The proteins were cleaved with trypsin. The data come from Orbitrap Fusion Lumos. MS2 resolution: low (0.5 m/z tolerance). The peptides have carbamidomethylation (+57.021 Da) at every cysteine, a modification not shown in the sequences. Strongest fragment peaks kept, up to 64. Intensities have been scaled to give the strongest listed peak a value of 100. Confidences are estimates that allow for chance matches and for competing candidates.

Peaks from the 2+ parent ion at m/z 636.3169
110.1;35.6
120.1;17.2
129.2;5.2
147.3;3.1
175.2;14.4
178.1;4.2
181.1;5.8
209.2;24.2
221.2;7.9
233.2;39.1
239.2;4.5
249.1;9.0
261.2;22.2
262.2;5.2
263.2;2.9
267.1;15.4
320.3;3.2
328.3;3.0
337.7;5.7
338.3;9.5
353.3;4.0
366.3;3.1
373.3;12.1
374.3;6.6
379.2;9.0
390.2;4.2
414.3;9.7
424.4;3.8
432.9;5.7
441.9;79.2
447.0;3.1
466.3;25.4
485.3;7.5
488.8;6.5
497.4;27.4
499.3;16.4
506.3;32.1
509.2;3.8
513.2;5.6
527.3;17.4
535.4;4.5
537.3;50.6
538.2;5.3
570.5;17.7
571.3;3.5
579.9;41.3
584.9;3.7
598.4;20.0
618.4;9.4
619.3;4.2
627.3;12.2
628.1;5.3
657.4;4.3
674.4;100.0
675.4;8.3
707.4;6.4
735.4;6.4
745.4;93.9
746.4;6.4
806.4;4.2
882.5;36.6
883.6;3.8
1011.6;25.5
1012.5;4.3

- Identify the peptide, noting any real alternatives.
  LFEHAHASGFR (confident)

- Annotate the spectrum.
  674.4 = y6 | 745.4 = y7 | 441.9 = y8²⁺ | 537.3 = y5 | 579.9 = y10²⁺ | 233.2 = a2 | 882.5 = y8 | 110.1 = immonium H | 506.3 = y9²⁺ | 497.4 = y9-H2O²⁺ | 1011.6 = y9 | 466.3 = y4 | 261.2 = b2 | 598.4 = b5 | 527.3 = b4 | 120.1 = immonium F | 499.3 = a4 | 175.2 = y1 | 627.3 = parent-H2O²⁺ | 373.3 = y7²⁺ or b3-NH3 | 379.2 = y3 | 675.4 = y6 13C | 746.4 = y7 13C | 707.4 = a6 | 735.4 = b6 | 538.2 = y5 13C | 1012.5 = y9 13C | 657.4 = y6-NH3 | 806.4 = b7 | 390.2 = b3 | 883.6 = y8 13C

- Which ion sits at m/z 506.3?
  You are looking at y9²⁺ at m/z 506.3, which corresponds to the last 9 residues (EHAHASGFR), charge 2+.

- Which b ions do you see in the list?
  b2, b3, b4, b5, b6 and b7.